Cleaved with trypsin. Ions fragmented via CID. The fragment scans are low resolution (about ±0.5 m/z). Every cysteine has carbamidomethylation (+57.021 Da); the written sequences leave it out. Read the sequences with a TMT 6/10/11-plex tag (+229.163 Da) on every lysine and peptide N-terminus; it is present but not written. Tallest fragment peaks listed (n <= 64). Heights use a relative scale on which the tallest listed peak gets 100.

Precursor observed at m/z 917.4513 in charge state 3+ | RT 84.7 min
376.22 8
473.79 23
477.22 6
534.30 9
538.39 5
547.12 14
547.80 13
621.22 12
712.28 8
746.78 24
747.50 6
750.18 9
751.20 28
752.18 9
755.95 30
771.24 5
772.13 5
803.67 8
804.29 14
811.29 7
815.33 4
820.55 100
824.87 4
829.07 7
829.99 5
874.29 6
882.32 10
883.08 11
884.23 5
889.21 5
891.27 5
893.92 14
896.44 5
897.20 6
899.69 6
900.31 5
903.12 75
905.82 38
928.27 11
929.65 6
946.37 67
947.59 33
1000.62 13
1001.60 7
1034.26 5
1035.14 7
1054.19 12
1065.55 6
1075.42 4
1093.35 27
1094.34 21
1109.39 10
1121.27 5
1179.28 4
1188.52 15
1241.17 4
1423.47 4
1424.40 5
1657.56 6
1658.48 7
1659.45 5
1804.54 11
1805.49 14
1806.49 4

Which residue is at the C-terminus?
Lysine (K)

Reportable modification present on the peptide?
Nope.

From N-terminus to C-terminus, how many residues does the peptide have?
21 amino acid residues.

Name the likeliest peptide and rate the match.
1) QMDFPGESSSQSFFPVESGTK, very high

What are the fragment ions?
820.55: b13-18(2+) | 903.12: b14(2+) | 946.37: y7 | 755.95: b12(2+) | 751.20: b4 | 1093.35: y8 | 746.78: b12-18(2+) | 473.79: y7(2+) | 1094.34: y8 isotope | 1805.49: b14 isotope | 547.12: y8(2+) | 893.92: b14-18(2+) | 1000.62: y17(2+) or b16(2+) | 621.22: y4 | 1804.54: b14 | 928.27: y7-18 | 1109.39: b18(2+) | 534.30: y3 | 752.18: b4 isotope | 750.18: y5 | 712.28: b11(2+) | 376.22: y1 | 1658.48: b13 isotope | 1657.56: b13 | 477.22: y2 | 1034.26: b7 | 1121.27: b8 | 1424.40: b11 isotope | 772.13: y12(2+) | 1423.47: b11 | 815.33: y13(2+) | 1075.42: y8-18

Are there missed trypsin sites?
No.

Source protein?
Zinc finger protein 638 (Znf638, Q61464), residues 271 to 291 (shared; other genes: 1).

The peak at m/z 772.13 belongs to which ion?
The signal at m/z 772.13 corresponds to y12(2+), namely the last 12 residues (SQSFFPVESGTK), charge 2+.